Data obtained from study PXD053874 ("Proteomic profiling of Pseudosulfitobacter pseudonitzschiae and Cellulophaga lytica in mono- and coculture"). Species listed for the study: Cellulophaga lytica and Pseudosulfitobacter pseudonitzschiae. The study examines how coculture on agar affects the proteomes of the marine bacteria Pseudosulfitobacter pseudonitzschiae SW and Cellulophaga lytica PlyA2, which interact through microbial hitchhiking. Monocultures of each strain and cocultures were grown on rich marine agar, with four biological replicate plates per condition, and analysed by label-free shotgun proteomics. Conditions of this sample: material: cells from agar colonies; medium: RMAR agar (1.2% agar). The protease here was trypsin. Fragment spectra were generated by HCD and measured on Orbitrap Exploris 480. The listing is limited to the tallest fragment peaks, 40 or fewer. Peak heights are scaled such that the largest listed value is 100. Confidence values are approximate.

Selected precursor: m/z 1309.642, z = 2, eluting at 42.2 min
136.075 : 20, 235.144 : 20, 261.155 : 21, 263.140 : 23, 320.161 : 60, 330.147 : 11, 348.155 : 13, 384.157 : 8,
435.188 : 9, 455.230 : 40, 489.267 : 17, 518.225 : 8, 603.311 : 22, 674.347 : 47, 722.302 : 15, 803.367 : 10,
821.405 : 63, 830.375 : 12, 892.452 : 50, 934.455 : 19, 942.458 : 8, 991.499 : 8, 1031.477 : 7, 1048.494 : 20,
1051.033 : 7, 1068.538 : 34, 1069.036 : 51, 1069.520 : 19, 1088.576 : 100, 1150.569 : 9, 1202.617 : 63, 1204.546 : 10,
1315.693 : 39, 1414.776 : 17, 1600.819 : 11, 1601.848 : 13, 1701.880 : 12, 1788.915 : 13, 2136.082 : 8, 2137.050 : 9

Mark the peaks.
y10 = 1088.576, y11 = 1202.617, b3 = 320.161, y20(2+) M+1 = 1069.036, y8 = 892.452, y6 = 674.347, y12 = 1315.693, y20(2+) = 1068.538, b2 = 263.140, y5 = 603.311, y2 = 261.155, a2 = 235.144, Imm-Y = 136.075, y4 = 489.267, y13 = 1414.776, y17 = 1788.915, int. YPS = 348.155, b7 = 830.375, y16 = 1701.880, y15 = 1600.819, int. YPS-H2O = 330.147, int. PSYS = 435.188, int. YGY = 384.157, y20 = 2136.082

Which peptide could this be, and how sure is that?
VYGYPSYSTGEVINPVAFANDINK, 0.99

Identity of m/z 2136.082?
m/z 2136.082: y20, the last 20 residues (PSYSTGEVINPVAFANDINK), charge 1+.

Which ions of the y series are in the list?
y2, y4, y5, y6, y8, y10, y11, y12, y13, y15, y16, y17 and y20.